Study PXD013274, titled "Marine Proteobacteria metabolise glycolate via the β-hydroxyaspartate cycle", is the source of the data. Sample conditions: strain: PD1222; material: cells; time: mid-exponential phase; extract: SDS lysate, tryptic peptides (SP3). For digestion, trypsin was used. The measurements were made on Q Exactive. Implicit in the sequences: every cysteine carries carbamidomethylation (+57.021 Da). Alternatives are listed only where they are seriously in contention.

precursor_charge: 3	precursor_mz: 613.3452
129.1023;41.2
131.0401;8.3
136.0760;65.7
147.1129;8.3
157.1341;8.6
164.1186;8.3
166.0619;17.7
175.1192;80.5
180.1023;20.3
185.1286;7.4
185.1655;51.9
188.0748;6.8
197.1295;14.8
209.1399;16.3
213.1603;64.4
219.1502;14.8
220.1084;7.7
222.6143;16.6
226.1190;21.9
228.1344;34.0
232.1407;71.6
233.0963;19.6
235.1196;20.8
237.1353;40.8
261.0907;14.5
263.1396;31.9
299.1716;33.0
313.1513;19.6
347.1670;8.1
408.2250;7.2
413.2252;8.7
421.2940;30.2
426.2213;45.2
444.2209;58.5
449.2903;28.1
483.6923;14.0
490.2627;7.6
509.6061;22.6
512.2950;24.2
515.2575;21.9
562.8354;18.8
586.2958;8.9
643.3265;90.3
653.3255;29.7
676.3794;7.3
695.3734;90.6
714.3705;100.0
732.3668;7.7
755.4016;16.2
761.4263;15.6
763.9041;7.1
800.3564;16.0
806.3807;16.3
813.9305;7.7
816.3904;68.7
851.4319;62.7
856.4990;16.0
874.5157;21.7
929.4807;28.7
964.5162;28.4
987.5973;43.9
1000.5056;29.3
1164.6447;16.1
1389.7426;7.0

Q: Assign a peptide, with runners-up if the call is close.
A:
* VLVHPQSIIHAMVTHR - secure

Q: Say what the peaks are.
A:
y_1 175.1192
a_2 185.1655
internal-VH-CO 209.1399
b_2 213.1603
internal-PQ 226.1190
internal-HP 235.1196
internal-VH 237.1353
internal-PQS 313.1513
y_3 413.2252
a_4 421.2940
y_7++ 426.2213
b_4 449.2903
y_13+++ 509.6061
y_4 512.2950
b_10++ 562.8354
y_5 643.3265
internal-PQSIIH 676.3794
y_12++ 695.3734
y_6 714.3705
b_7 761.4263
y_13++ 763.9041
y_7 851.4319
b_8-H2O 856.4990
b_8 874.5157
y_8 964.5162
b_9 987.5973
y_10 1164.6447
y_12 1389.7426